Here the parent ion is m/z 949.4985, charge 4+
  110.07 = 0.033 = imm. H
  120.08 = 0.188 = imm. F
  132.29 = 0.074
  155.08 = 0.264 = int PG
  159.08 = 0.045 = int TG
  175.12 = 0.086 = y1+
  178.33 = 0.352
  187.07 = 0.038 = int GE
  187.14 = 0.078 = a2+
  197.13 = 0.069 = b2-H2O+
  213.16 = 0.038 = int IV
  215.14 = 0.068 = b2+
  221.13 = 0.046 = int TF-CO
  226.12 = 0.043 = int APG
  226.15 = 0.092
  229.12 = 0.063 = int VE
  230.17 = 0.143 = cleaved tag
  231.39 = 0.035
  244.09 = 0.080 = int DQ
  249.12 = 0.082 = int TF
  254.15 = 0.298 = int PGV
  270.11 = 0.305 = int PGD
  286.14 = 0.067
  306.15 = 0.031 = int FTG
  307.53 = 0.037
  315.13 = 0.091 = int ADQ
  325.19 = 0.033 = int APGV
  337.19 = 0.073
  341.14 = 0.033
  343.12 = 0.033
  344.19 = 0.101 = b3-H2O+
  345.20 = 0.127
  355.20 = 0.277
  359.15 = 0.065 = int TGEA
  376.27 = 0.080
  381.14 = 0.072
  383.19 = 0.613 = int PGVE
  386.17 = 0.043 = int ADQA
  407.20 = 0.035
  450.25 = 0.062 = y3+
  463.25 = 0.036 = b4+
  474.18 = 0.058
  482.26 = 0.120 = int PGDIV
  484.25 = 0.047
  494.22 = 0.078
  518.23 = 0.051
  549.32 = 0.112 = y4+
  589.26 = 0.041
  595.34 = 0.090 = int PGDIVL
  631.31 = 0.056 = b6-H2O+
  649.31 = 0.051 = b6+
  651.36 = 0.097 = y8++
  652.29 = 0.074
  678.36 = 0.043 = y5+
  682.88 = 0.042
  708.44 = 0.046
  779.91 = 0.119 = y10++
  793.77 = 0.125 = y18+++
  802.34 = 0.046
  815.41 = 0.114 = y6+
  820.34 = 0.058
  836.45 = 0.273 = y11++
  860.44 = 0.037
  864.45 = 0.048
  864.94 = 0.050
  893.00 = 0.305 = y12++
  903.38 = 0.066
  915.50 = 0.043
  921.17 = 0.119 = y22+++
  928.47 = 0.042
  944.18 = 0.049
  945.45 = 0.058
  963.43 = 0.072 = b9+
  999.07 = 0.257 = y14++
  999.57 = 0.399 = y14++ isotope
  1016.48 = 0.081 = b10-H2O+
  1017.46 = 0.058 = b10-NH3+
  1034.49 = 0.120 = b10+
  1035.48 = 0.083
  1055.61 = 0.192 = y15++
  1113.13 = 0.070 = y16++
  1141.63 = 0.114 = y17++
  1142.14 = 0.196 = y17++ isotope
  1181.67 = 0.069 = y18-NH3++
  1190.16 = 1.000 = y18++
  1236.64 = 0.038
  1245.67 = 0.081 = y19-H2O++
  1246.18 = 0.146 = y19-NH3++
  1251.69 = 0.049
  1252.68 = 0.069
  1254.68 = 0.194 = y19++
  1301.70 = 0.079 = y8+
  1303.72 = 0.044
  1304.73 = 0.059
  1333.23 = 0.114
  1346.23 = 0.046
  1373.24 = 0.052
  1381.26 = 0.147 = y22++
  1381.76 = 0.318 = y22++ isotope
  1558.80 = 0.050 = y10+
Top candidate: ITFTGEADQAPGVEPGDIVLLLQEK(tmt)EHEVFQR - 0.99
Mods: a TMT 6/10/11-plex tag on K25 | Monoisotopic mass: 3793.9730 Da | Mass error: -2.1 ppm | Cleavages seen: 20 of 31 | Protein match: DnaJ homolog subfamily A member 2 (DNAJA2, O60884) | Order not shown by the fragments: I1-T2, F3-T4, G5-E6, A7-Q9, P11-V13, V19-L20, Q23-E24, K25-E26, F30-Q31

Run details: The sample originates from Homo sapiens. Protease used: trypsin. Spectra were acquired by HCD fragmentation; the instrument was Orbitrap Fusion Lumos.